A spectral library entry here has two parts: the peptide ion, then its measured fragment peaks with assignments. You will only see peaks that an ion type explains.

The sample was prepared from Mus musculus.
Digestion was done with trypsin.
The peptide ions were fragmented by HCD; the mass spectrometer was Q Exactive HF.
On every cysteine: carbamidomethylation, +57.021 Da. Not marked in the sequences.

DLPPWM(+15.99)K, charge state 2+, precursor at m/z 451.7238
70.066(1) imm P
84.081(10) imm K-NH3
86.097(100) imm L/I
129.103(5) y1-H2O
130.087(6) y1-NH3
147.113(8) y1
159.092(1) imm W
201.123(5) a2
229.117(5) b2
294.149(1) y2
442.717(1) precursor-H2O^2+
577.278(1) y4
756.331(2) b6
ID confidence: strong, 90%

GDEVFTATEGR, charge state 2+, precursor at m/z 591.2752
84.045(17) imm E-H2O
102.055(37) imm E
120.081(8) imm F
145.061(8) a2
173.055(38) b2
175.119(31) y1
232.140(14) y2
302.098(51) b3
401.164(7) b4
462.231(11) y4
533.267(23) y5
582.271(6) precursor-H2O^2+
634.315(53) y6
763.371(12) y7-H2O
781.383(100) y7
880.451(15) y8
ID confidence: very strong, 99%

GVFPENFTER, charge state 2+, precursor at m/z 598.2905
84.045(11) imm E-H2O
102.055(10) imm E
120.081(100) imm F
129.102(87) a2
157.097(11) b2
175.119(15) y1
199.108(12) internal PE-CO
217.134(4) internal FP-CO
227.101(11) internal PE
245.129(4) internal FP
304.164(4) b3
405.209(8) y3
438.200(5) y7-NH3^2+
446.711(52) y7^2+
520.245(10) y8^2+
552.276(5) y4
666.321(27) y5
795.360(22) y6
892.415(71) b8
1039.480(6) y8
ID confidence: very strong, 99%